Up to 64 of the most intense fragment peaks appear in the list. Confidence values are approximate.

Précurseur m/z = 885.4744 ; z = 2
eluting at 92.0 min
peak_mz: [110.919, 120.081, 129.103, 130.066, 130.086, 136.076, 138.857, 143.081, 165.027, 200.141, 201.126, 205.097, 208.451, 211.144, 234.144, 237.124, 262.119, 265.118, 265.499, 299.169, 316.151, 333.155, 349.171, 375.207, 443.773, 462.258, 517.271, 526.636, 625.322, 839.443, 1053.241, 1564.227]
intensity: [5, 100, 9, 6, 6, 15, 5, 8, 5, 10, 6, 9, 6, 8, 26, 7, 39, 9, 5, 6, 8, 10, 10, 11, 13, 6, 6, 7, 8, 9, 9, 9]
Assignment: AAFNLVSDLLTYIDSK, 0.90
Modified residues: none; Chemical formula: C81H128N18O26; Calculated mass: 1768.9247 Da; Mass error: +5.4 ppm; Explained intensity: 70%; Cleavages seen: 7 of 15; Residues the ladder does not order: F3-L5, V6-L9, L10-T11, S15-K16
Marked peaks:
  234.144 y2
  349.171 y3
  462.258 y4
  625.322 y5
  839.443 y7
  143.081 b2
  517.271 b5
  129.103 y1-H2O
  130.086 y1-NH3
  237.124 internal TY-CO
  262.119 internal FN
  265.118 internal TY
  316.151 internal SDL
  333.155 internal AFN
  120.081 imm(F)
  136.076 imm(Y)

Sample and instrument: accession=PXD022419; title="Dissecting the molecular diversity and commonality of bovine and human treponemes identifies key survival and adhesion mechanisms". Sample details: material: cell pellet. Enzyme: trypsin. The data come from Q Exactive.